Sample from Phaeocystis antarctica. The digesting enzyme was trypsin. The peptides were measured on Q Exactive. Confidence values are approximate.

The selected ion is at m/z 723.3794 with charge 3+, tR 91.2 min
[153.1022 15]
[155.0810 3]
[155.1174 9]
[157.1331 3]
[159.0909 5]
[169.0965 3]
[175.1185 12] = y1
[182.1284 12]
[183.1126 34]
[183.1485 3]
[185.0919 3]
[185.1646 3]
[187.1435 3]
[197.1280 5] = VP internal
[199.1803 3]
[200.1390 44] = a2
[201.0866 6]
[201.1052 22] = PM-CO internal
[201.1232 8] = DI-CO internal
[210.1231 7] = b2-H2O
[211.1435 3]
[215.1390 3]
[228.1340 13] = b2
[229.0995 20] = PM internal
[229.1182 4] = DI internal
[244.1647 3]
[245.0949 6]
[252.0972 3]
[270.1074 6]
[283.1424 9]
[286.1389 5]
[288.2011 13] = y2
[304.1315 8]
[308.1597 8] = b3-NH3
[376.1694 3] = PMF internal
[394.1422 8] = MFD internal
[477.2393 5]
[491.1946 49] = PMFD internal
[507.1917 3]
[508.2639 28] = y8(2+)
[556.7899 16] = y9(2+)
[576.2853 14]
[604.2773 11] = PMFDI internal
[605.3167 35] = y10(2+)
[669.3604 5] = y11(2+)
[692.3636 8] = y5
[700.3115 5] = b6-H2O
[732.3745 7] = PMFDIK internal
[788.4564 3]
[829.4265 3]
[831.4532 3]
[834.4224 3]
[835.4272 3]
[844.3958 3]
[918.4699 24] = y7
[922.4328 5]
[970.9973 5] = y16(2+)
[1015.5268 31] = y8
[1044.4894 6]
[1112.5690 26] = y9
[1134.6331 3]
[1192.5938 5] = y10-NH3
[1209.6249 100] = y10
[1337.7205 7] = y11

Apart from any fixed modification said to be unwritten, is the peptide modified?
No modifications to list.

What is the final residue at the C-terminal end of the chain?
Arginine [R].

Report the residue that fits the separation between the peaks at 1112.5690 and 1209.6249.
The peaks are 97.0559 apart, matching proline (P) with residue mass 97.0528.

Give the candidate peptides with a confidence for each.
QVPMFDIKPPPPEQFELR 0.99

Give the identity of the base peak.
Peak m/z 1209.6249 -> y10: the last 10 residues (PPPPEQFELR), charge 1+.

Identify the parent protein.
C2 domain-containing protein (PANT1444_LOCUS6956, A0A7S0HGU0), residues 1168 to 1185; it is shared, with other genes numbering 1.

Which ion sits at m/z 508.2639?
The m/z 508.2639 peak is y8(2+), meaning the last 8 residues (PPEQFELR), charge 2+.